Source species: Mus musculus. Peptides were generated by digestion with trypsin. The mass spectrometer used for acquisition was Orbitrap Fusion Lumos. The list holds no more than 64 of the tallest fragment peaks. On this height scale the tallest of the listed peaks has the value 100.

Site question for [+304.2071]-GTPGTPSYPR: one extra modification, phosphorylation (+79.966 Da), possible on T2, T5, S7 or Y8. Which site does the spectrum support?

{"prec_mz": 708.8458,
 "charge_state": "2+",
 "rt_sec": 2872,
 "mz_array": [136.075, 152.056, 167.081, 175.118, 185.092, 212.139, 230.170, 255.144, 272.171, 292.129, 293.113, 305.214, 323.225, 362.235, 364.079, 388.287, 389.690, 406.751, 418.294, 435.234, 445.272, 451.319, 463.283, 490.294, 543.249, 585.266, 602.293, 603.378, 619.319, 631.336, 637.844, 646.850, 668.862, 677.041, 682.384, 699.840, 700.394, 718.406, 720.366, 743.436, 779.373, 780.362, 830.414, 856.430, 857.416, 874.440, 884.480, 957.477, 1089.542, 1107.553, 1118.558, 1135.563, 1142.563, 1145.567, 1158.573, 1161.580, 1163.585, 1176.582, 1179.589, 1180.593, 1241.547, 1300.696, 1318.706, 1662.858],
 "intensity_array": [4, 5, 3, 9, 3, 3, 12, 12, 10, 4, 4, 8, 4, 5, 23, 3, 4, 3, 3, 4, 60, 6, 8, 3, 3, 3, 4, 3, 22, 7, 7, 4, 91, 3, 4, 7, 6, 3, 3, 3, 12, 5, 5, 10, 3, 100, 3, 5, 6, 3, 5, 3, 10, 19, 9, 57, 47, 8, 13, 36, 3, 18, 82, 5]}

Modified at T2: [+304.2071]-GT[+79.9663]PGTPSYPR. Take b2 at 543.249, y6 at 720.366 and y8 at 874.440: this evidence fits T2 and not T5. The ion evidence from y5 at 619.319, y6 at 720.366 and y8 at 874.440 matches a modified T2 and not a modification on S7. y3 at 435.234, y5 at 619.319 and y8 at 874.440 will fit T2 but will not fit Y8.

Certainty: 99%
Explained peaks:
136.075: immonium Y
175.118: y1
255.144: y2-NH3
272.171: y2
305.214: intact tag
362.235: b1
435.234: y3
445.272: b2-H3PO4
543.249: b2
602.293: y5-NH3
619.319: y5
699.840: p-H2O(2+)
700.394: b5-H3PO4
720.366: y6
780.362: b5-H2O
856.430: y8-H2O
857.416: y8-NH3
874.440: y8
884.480: b7-H3PO4
957.477: y9-H3PO4